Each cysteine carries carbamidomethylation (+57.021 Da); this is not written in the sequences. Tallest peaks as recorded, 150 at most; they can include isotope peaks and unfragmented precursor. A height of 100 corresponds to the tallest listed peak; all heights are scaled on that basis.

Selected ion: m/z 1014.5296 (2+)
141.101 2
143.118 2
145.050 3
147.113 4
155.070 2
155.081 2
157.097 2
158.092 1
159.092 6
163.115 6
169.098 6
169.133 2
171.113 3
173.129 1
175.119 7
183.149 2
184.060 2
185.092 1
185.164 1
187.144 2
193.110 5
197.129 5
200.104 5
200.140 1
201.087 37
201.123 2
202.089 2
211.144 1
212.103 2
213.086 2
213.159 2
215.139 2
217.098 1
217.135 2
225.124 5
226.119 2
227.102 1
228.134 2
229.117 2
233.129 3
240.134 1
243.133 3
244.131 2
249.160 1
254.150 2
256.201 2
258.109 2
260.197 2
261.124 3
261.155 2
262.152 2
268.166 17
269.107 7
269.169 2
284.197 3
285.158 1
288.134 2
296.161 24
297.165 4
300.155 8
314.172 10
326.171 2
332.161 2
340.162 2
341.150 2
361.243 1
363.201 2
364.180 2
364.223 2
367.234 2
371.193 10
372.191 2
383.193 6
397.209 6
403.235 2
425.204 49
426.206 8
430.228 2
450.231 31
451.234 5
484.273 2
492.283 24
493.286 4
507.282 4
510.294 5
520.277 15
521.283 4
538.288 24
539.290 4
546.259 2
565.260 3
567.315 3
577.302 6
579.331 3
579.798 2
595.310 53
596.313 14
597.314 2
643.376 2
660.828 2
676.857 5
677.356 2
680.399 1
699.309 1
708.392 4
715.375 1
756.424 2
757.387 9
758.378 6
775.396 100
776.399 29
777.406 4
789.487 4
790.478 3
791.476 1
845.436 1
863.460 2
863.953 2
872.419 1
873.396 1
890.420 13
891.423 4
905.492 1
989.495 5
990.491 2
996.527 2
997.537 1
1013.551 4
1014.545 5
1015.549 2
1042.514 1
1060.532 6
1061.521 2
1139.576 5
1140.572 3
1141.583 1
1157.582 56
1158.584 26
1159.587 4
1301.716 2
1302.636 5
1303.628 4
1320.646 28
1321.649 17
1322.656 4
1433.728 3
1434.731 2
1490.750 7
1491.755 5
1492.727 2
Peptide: [Gln->pyro-Glu]-QLAELGIYPAVDPLDSTSR, probability 0.90
Modifications: cyclisation to pyroglutamate on the N-terminus
Elemental formula: C90H142N22O31
Monoisotopic mass: 2027.0211 Da
Mass error: +11.6 ppm
Matched intensity: 80%
Cleavages seen: 16 of 18
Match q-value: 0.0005
Protein's organism: Nitrospira moscoviensis
Residues the ladder does not order: Q1-L2, P13-L14
Fragment assignments:
141.10: internal PA-CO
143.12: internal LG-CO
158.09: y1-NH3
169.10: internal PA
171.11: internal LG
175.12: y1
183.15: internal PL-CO
185.09: internal DP-CO
197.13: a2
201.09: internal AE
201.12: internal LD-CO
202.09: internal AE iso1
211.14: internal PL
213.09: internal DP
215.14: internal EL-CO
225.12: b2
229.12: internal LD
233.13: internal YP-CO
243.13: internal EL
261.12: internal YP
262.15: y2
268.17: a3
269.17: a3 iso1
284.20: internal LGI
296.16: b3
297.17: b3 iso1
300.16: internal ELG
314.17: internal LAE
326.17: internal DPL
332.16: internal YPA
363.20: y3
371.19: internal AELG
383.19: internal PAVD
397.21: a4
425.20: b4
426.21: b4 iso1
450.23: y4
451.23: y4 iso1
510.29: a5
520.28: b5-H2O
521.28: b5-H2O iso1
538.29: b5
539.29: b5 iso1
565.26: y5
567.32: a6
577.30: b6-H2O
595.31: b6
596.31: b6 iso1
597.31: b6 iso2
660.83: y12^2
680.40: a7
708.39: b7
757.39: y7-H2O
775.40: y7
776.40: y7 iso1
777.41: y7 iso2
872.42: y8-H2O
873.40: y8-NH3
890.42: y8
891.42: y8 iso1
989.50: y9
990.49: y9 iso1
1042.51: y10-H2O
1060.53: y10
1139.58: y11-H2O
1140.57: y11-H2O iso1
1141.58: y11-H2O iso2
1157.58: y11
1158.58: y11 iso1
1159.59: y11 iso2
1302.64: y12-H2O
1303.63: y12-H2O iso1
1320.65: y12
1321.65: y12 iso1
1322.66: y12 iso2
1433.73: y13
1434.73: y13 iso1
1490.75: y14
1491.76: y14 iso1

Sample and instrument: organism=Nitrospira moscoviensis. The sample: strain: M-1; genome: NZ_CP011801.1; material: cells; medium: NOB mineral salts medium with nitrite; setting: membrane bioreactor, steady state; extract: membrane protein fraction (DDM solubilised). Enzyme used for proteolysis: trypsin. Run on Q Exactive.